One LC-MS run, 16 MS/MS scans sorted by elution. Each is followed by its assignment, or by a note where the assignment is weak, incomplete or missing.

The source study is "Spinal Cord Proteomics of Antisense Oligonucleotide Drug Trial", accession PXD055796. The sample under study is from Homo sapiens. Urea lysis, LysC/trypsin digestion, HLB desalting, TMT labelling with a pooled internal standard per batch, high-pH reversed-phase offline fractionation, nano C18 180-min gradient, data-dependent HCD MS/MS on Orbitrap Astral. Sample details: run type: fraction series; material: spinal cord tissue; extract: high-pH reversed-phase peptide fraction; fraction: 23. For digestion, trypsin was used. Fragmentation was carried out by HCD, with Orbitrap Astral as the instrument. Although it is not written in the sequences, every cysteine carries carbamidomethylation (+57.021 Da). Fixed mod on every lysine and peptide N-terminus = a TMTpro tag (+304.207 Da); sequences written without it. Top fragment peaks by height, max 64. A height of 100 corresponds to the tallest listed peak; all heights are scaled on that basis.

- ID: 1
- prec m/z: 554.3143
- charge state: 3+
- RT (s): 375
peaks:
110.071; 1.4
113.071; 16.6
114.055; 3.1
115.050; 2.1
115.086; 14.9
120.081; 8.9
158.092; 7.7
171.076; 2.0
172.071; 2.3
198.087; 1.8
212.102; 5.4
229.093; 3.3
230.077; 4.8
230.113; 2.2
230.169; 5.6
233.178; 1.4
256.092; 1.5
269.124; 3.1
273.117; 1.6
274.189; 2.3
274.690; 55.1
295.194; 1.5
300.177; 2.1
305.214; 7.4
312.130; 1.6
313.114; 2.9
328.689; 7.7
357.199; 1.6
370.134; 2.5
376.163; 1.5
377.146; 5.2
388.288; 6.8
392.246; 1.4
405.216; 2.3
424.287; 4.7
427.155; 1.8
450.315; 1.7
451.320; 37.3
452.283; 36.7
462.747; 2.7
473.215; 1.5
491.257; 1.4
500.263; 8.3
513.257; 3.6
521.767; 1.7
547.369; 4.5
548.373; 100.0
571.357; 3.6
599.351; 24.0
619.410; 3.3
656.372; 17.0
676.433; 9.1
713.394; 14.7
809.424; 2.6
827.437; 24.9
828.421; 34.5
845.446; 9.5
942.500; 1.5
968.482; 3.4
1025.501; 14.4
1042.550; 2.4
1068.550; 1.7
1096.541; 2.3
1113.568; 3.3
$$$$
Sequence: FFGGDR(cit)GAPK (very likely, 90%)
Fragment matches: 548.37 = y2, 274.69 = y2++, 451.32 = y1, 452.28 = b1, 828.42 = b5, 599.35 = b2, 656.37 = b3, 713.39 = b4, 1025.50 = b7-NH3, 676.43 = y4, 120.08 = F immonium, 305.21 = whole tag, 377.15 = FGGD internal, 230.08 = GGD internal, 424.29 = a1, 571.36 = a2, 513.26 = b7-NH3++, 968.48 = b6-NH3, 1113.57 = b8, 619.41 = y3, 1096.54 = b8-NH3, 115.05 = GG internal, 521.77 = b7++, 273.12 = DR(cit) internal

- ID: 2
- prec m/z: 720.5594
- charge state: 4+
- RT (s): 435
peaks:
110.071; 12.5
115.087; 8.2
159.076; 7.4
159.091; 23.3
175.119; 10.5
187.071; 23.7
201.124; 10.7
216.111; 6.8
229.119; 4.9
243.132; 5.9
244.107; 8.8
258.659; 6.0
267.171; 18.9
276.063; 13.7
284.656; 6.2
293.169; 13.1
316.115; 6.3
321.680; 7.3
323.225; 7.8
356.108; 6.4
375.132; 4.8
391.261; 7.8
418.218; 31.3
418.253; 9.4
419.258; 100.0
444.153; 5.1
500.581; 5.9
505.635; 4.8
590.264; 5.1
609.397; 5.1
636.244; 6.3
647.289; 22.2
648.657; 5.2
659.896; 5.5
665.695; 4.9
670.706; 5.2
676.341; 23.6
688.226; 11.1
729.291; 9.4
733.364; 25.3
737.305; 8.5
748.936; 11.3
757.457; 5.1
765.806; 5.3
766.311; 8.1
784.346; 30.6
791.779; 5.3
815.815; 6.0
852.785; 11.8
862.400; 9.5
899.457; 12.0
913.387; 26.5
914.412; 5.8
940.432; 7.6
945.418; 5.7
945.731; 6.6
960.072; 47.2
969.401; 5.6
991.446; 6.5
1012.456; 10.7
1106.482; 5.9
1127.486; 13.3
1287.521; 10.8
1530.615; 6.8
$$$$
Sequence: NPCGEEDLEGWCDVEHGGDGWR selected as M+1 (near certain, 99%)
Fragment matches: 419.26 = b1, 960.07 = prec+++, 418.22 = y3, 784.35 = y7, 913.39 = y8, 733.36 = b4, 187.07 = GE internal, 676.34 = b3, 159.09 = W immonium, 647.29 = y6, 276.06 = CD internal, 1127.49 = y10, 110.07 = H immonium, 688.23 = PCGEED internal, 1287.52 = y11, 201.12 = DL-CO internal, 1012.46 = y9, 175.12 = y1, 862.40 = b5, 244.11 = GW internal, 737.31 = y12++, 766.31 = y13++ M+1, 391.26 = a1, 159.08 = GE-CO internal, 216.11 = GW-CO internal, 1530.62 = y13, 991.45 = b6, 316.12 = GEE internal, 243.13 = LE internal, 1106.48 = b7, 765.81 = y13++, 590.26 = y5, 444.15 = PCGE internal, 229.12 = DL internal, 375.13 = CDV internal

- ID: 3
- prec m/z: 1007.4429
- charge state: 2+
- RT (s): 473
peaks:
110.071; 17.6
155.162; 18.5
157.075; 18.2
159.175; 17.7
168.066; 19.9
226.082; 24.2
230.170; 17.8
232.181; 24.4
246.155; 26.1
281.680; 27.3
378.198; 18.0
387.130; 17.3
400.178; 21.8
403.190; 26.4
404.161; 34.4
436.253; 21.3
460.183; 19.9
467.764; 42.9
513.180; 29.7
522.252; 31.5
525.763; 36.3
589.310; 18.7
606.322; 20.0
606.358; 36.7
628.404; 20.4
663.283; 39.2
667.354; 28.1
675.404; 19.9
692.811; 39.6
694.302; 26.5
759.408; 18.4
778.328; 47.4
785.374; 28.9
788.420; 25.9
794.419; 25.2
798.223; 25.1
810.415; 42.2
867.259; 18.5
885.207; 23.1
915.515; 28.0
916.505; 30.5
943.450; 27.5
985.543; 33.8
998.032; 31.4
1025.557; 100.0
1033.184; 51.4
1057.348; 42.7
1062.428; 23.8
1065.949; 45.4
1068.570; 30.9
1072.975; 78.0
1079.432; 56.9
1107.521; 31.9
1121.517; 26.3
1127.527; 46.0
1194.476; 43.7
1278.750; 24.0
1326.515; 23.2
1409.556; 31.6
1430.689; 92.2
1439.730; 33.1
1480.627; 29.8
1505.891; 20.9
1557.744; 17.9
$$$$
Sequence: WDVDDWDN(deam)ENSSAR (toss-up, 45%) / WDVDDWDNEN(deam)SSAR (long shot, 20%)
The site of the modification is ambiguous.
Fragment matches (first sequence): 1079.43 = y9, 778.33 = y7, 1480.63 = b9, 403.19 = y4-NH3, 1121.52 = b6, 246.16 = y2, 606.32 = b2

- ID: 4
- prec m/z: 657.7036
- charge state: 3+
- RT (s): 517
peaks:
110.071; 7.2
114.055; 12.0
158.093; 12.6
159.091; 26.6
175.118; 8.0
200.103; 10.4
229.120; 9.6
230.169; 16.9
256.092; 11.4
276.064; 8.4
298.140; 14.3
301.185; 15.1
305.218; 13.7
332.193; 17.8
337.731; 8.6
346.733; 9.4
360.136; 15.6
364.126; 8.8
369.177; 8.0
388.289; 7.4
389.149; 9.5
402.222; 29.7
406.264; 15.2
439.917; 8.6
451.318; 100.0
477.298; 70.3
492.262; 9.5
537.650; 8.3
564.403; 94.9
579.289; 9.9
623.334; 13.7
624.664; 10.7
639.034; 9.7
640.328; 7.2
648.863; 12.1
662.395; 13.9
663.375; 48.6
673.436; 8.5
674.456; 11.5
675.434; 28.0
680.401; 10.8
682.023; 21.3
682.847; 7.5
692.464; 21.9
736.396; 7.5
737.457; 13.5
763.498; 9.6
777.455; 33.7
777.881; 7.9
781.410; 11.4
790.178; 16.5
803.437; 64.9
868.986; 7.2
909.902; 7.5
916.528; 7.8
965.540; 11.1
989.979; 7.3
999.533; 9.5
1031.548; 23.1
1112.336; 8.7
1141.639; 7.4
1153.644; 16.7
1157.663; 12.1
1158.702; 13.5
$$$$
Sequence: TAWRLDCAQLK selected as M+1 (very likely, 85%)
Fragment matches: 451.32 = y1, 564.40 = y2, 477.30 = b2, 663.38 = b3, 675.43 = y3-NH3, 159.09 = W immonium, 692.46 = y3, 360.14 = CAQ internal, 406.26 = b1, 763.50 = y4, 389.15 = LDC internal, 346.73 = y3++

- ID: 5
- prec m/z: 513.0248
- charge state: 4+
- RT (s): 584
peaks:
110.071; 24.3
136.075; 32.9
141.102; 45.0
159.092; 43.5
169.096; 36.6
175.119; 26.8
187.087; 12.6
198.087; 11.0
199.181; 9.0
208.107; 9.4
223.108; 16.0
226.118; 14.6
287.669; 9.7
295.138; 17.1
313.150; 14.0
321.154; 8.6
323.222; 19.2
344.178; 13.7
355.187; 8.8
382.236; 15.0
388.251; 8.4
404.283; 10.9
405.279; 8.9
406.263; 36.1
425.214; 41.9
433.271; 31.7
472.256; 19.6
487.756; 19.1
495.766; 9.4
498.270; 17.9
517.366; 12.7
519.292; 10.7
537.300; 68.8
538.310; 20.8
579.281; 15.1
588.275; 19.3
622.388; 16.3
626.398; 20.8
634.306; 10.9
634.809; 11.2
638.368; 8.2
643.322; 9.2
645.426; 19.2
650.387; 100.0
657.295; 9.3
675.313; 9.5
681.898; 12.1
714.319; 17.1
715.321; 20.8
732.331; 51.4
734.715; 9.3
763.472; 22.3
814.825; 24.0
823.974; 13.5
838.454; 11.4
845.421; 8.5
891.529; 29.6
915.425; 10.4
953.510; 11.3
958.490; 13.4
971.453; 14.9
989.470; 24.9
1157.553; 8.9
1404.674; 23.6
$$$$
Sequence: TMLLQPAGSLGSYSYR selected as M+1 (near certain, 99%)
Fragment matches: 650.39 = b3, 537.30 = b2, 732.33 = y6, 141.10 = PA-CO internal, 425.21 = y3, 169.10 = PA internal, 406.26 = b1, 136.08 = Y immonium, 891.53 = b5, 175.12 = y1, 989.47 = y9, 763.47 = b4, 715.32 = y6-H2O M+1, 588.28 = y4, 714.32 = y6-H2O, 622.39 = a3, 579.28 = y11++, 971.45 = y9-H2O, 226.12 = QP internal, 313.15 = PAGS internal, 634.81 = y12-NH3++, 634.31 = y12-H2O++, 519.29 = b2-H2O, 915.43 = y8-NH3, 675.31 = y5, 657.30 = y5-H2O, 643.32 = y12++, 1157.55 = y11, 321.15 = y2-NH3, 845.42 = y7

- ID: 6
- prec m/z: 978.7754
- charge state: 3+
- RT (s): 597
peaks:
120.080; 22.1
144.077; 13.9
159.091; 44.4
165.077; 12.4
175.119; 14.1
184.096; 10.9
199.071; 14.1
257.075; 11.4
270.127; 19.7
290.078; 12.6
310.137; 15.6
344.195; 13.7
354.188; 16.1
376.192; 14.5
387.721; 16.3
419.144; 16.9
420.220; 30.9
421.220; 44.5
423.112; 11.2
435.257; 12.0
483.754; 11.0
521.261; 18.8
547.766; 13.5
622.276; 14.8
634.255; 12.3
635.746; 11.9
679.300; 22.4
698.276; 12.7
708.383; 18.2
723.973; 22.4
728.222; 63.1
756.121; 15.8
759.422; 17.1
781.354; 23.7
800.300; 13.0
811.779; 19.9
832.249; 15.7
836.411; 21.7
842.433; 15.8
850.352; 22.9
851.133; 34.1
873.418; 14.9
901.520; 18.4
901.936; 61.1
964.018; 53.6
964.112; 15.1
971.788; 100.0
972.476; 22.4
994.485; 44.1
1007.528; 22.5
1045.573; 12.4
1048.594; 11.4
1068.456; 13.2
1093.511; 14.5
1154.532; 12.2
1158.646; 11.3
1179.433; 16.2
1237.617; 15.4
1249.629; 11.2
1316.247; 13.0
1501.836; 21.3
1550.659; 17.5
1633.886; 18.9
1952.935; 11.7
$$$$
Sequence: ELCEQECEWEEITITGSDGSTR selected as M+1 (very likely, 90%)
Fragment matches: 159.09 = W immonium, 994.49 = y10, 420.22 = y4, 679.30 = y7, 836.41 = b4, 1550.66 = b9-H2O, 622.28 = y6, 1093.51 = b6, 175.12 = y1

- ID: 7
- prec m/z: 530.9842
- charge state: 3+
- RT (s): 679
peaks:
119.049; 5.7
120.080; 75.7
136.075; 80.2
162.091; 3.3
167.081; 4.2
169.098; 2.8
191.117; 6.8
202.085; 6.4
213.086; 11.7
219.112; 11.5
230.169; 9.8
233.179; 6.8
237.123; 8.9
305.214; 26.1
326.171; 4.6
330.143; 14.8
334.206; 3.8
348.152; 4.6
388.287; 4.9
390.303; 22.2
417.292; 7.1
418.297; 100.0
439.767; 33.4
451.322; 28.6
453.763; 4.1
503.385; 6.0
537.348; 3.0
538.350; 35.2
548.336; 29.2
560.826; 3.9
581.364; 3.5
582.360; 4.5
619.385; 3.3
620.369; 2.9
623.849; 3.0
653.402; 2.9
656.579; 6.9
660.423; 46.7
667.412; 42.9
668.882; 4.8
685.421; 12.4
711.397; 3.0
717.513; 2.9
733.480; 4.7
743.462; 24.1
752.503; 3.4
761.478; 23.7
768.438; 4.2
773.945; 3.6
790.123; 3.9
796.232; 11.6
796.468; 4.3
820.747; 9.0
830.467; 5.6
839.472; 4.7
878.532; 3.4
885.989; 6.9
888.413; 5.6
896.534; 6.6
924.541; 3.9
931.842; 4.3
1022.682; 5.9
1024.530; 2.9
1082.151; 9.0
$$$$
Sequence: unassigned

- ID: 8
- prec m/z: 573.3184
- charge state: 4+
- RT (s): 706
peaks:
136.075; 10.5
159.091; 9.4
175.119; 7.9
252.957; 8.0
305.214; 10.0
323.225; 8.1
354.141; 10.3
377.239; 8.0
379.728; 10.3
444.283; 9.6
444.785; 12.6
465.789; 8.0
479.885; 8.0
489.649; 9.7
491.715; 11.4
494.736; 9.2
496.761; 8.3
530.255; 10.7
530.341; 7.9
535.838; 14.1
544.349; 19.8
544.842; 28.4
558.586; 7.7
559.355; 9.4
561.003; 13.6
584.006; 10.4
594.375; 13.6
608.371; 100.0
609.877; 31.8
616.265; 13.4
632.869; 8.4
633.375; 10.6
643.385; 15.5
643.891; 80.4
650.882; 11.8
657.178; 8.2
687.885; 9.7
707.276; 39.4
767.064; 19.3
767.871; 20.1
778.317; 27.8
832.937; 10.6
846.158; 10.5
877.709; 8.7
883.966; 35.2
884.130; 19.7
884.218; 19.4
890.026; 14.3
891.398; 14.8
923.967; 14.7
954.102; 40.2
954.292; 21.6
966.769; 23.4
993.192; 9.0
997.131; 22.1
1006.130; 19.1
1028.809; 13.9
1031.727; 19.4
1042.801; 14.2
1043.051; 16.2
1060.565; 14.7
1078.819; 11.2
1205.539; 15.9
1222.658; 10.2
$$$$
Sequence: RLEAIISGAALLADSSCT(-h2o)R (long shot, 10%) / RLEAIISGAALLADS(-h2o)SCTR (long shot, 10%) / RLEAIISGAALLADSS(-h2o)CTR (long shot, 10%) / RLEAIISGAALLAD(-h2o)SSCTR (long shot, 5%)
The site of the modification is ambiguous.
Fragment matches (first sequence): 608.37 = b9++, 643.89 = b10++, 707.28 = y6, 778.32 = y7, 544.35 = b7++, 891.40 = y8, 535.84 = b7-NH3++, 354.14 = y6++, 305.21 = whole tag, 444.28 = b5++, 175.12 = y1

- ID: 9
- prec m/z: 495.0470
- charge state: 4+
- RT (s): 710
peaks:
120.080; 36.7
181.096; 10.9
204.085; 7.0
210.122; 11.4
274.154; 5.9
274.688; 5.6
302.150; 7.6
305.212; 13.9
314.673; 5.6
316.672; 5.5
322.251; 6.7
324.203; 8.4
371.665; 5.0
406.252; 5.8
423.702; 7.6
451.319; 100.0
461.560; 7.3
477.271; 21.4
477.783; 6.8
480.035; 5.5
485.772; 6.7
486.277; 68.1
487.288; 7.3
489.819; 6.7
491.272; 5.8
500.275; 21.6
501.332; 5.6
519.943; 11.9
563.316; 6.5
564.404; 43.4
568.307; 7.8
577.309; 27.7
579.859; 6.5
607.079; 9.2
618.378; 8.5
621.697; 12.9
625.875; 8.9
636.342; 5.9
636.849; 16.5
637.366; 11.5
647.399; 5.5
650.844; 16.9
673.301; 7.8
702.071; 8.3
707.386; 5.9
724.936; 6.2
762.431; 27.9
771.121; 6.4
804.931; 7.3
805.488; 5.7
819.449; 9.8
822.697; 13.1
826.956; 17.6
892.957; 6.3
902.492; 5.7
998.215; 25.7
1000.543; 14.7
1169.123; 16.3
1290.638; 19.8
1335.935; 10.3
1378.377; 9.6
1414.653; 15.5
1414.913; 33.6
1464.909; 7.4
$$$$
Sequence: LTGADGT(-h2o)PPGFLLK (very likely, 90%)
Fragment matches: 451.32 = y1, 564.40 = y2, 120.08 = F immonium, 762.43 = b5, 305.21 = whole tag, 819.45 = b6, 302.15 = PGF internal, 489.82 = y6++, 579.86 = y8++, 902.49 = b7, 501.33 = b2-H2O, 647.40 = b4

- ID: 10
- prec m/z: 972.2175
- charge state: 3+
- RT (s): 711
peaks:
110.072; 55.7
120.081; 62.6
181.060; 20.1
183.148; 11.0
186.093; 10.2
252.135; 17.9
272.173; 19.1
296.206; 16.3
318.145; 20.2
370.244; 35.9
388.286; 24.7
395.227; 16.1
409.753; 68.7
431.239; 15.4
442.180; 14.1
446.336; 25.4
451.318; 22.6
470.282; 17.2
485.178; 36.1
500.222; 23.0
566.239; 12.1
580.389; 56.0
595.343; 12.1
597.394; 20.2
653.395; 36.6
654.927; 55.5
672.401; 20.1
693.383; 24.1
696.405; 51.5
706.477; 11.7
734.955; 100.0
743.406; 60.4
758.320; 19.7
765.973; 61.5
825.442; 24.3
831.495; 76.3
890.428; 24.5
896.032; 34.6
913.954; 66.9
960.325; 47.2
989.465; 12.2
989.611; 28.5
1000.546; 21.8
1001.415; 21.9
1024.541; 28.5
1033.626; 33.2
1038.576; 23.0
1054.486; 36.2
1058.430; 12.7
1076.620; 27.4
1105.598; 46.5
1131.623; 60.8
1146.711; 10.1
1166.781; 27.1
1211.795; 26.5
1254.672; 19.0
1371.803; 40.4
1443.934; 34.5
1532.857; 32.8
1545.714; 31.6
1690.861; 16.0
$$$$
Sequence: KLETLLHSMEVAQN(deam)GMAK selected as M+1 (long shot, 30%)
Fragment matches: 831.50 = b9++, 765.97 = b8++, 110.07 = H immonium, 653.40 = y3, 485.18 = HSME internal, 896.03 = b10++, 1443.93 = b7, 1024.54 = y7, 825.44 = y5, 693.38 = y4-NH3, 451.32 = y1, 597.39 = b5++

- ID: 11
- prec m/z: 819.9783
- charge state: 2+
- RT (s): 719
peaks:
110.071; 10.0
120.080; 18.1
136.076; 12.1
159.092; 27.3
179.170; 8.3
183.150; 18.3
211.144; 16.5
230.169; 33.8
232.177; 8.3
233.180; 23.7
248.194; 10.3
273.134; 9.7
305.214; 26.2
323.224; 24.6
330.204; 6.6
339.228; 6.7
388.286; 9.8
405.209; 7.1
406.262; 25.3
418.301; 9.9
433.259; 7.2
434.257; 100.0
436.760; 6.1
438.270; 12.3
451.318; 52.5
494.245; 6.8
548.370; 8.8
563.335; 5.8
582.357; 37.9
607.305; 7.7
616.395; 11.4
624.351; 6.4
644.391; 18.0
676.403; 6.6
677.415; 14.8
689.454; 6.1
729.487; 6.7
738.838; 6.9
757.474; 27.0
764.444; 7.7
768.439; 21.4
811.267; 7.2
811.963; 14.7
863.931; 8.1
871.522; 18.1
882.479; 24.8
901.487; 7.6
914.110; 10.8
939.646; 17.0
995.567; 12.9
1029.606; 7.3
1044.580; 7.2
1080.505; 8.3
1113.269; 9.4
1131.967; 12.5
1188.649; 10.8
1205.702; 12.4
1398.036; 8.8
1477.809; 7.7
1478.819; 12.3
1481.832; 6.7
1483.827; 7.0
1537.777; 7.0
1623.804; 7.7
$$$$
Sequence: EPLLNWMK (near certain, 99%)
Fragment matches: 434.26 = b1, 451.32 = y1, 582.36 = y2, 159.09 = W immonium, 757.47 = b4, 305.21 = whole tag, 406.26 = a1, 882.48 = y4, 768.44 = y3, 183.15 = PL-CO internal, 871.52 = b5, 644.39 = b3, 211.14 = PL internal, 995.57 = y5, 1205.70 = y7, 438.27 = PLLN internal, 616.40 = a3, 1188.65 = b7, 729.49 = a4, 624.35 = PLLNW internal

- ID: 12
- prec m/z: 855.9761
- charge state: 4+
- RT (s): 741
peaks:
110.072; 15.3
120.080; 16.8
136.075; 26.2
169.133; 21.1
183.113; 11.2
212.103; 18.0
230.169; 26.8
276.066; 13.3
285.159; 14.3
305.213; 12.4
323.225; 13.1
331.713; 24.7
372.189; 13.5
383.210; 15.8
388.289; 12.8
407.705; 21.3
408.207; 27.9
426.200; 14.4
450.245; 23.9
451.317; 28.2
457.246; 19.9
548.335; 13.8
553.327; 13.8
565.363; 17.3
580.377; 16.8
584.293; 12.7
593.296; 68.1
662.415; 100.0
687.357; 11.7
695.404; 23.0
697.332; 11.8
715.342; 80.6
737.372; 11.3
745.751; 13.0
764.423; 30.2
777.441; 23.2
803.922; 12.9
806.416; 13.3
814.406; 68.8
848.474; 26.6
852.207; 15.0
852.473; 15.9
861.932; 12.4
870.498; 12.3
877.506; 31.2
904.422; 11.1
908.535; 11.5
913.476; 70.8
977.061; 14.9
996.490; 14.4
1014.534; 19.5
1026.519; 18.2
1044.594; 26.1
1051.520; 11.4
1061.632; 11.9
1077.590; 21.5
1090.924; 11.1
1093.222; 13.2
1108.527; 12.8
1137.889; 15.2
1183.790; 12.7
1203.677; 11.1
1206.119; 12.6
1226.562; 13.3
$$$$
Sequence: CSYVVTNGLGINVFKDPVADPNK selected as M+1 (near certain, 99%)
Fragment matches: 662.42 = y3, 715.34 = b3, 913.48 = b5, 814.41 = b4, 451.32 = y1, 848.47 = y5, 136.08 = Y immonium, 1044.59 = y7, 331.71 = y3++, 777.44 = y4, 695.40 = FKD internal, 1014.53 = b6, 212.10 = PN internal, 565.36 = y2, 580.38 = FK internal, 120.08 = F immonium, 548.34 = y2-NH3, 372.19 = VTNG internal, 305.21 = whole tag, 1061.63 = y14++, 697.33 = b3-H2O, 687.36 = a3, 1203.68 = y17++

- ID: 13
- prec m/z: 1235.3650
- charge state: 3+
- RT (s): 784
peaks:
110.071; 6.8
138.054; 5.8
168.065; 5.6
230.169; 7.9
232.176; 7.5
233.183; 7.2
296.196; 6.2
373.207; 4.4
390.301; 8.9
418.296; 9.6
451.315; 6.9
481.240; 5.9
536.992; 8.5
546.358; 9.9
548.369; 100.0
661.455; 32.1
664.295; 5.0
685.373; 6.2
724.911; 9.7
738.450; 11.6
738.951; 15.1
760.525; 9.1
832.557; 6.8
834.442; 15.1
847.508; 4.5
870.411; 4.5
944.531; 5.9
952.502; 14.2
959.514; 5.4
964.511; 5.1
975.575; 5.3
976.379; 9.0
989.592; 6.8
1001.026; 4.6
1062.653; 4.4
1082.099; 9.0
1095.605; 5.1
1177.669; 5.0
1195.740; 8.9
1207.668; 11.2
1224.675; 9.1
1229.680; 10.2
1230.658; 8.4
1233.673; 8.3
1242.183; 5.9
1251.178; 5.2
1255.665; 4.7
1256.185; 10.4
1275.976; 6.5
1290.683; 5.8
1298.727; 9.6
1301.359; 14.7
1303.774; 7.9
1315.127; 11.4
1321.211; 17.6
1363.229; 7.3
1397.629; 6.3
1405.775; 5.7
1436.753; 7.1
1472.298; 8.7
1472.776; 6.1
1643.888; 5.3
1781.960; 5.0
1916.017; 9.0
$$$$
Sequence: IQFHNVKPEYLDAYNSLTEAVLPK selected as M+2 (very likely, 90%)
Fragment matches: 548.37 = y2, 661.46 = y3, 1321.21 = b17++, 738.95 = b7++ M+1, 738.45 = b7++, 1256.19 = b16-NH3++, 546.36 = b2, 418.30 = b1, 760.53 = y4, 390.30 = a1, 1363.23 = b18-NH3++, 451.32 = y1, 110.07 = H immonium, 989.59 = b11++, 944.53 = b5, 1255.67 = b16-H2O++

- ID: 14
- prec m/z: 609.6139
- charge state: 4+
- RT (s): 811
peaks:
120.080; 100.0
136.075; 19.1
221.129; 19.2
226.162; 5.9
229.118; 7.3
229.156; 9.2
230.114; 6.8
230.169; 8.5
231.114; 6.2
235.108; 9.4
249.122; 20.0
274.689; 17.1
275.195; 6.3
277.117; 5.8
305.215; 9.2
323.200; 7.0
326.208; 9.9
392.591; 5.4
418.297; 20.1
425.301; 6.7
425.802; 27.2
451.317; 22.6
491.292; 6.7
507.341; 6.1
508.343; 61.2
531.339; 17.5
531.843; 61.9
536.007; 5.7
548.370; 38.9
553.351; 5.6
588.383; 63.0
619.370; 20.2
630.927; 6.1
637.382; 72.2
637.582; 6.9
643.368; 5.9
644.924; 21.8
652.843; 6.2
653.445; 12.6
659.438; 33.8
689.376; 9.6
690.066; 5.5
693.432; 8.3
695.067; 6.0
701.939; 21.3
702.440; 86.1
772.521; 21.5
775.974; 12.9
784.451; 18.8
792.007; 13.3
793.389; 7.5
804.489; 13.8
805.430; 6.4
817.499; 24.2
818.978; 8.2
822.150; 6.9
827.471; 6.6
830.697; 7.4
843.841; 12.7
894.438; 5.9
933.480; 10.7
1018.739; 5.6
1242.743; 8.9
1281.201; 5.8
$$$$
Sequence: LKPDLLDFTFEGK (near certain, 99%)
Fragment matches: 120.08 = F immonium, 702.44 = b7++, 637.38 = y3, 588.38 = b5++, 531.84 = b4++, 508.34 = y2, 425.80 = b2++, 817.50 = b9-H2O++, 451.32 = y1, 644.92 = b6++, 619.37 = y3-H2O, 418.30 = b1, 249.12 = FT internal, 221.13 = FT-CO internal, 784.45 = y4, 775.97 = b8++, 305.22 = whole tag, 693.43 = b7-H2O++, 229.12 = DL internal, 231.11 = FT-H2O internal, 226.16 = y1++, 277.12 = FE internal

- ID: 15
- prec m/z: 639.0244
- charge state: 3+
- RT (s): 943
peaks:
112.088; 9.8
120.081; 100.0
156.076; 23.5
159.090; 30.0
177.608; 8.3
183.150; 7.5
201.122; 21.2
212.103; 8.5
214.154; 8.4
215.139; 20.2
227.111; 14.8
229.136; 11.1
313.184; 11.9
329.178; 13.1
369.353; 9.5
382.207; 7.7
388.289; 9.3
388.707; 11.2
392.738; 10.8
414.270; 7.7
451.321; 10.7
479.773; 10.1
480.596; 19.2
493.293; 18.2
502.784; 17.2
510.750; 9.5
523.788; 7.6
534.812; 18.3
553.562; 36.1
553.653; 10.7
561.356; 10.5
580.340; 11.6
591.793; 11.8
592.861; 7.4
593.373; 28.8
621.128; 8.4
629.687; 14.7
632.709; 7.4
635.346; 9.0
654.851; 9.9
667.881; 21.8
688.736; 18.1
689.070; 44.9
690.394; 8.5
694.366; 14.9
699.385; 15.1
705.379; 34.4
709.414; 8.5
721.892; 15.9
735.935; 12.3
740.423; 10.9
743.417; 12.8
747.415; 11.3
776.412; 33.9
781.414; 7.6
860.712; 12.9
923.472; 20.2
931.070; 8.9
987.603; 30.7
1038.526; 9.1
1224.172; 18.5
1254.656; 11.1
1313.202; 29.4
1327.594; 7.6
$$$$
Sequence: TSPDAFVQLALQLAH (likely, 70%) / TSPDAFVQIALQLAH (long shot, 5%)
These differ only by I and L, which have the same mass.
Fragment matches (first sequence): 120.08 = F immonium, 705.38 = b4, 776.41 = b5, 156.08 = y1, 923.47 = b6, 493.29 = b2, 227.11 = y2, 313.18 = QLA internal, 654.85 = y12-NH3++, 635.35 = y6-NH3

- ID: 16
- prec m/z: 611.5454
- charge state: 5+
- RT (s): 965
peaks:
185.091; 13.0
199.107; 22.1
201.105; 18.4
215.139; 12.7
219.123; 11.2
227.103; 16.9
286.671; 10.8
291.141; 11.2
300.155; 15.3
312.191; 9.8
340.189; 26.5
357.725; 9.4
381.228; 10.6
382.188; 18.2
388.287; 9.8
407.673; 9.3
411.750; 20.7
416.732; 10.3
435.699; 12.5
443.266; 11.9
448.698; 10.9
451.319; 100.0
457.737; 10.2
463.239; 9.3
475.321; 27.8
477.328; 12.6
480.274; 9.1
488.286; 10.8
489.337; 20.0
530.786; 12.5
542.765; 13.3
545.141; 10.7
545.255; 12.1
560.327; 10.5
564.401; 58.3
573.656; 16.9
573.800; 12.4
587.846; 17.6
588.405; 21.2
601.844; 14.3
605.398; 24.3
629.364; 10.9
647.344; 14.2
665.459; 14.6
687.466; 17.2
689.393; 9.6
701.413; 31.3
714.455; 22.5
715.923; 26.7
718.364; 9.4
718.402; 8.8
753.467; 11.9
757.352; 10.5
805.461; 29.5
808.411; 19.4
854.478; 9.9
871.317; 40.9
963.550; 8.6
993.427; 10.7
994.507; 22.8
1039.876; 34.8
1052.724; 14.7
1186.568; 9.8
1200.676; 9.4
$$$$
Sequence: GLLCGLGAGVAEAVVVVCPMETIK selected as M+2 (very likely, 90%)
Fragment matches: 451.32 = y1, 564.40 = y2, 805.46 = b5, 475.32 = b2, 588.41 = b3, 300.16 = VAE internal, 665.46 = y3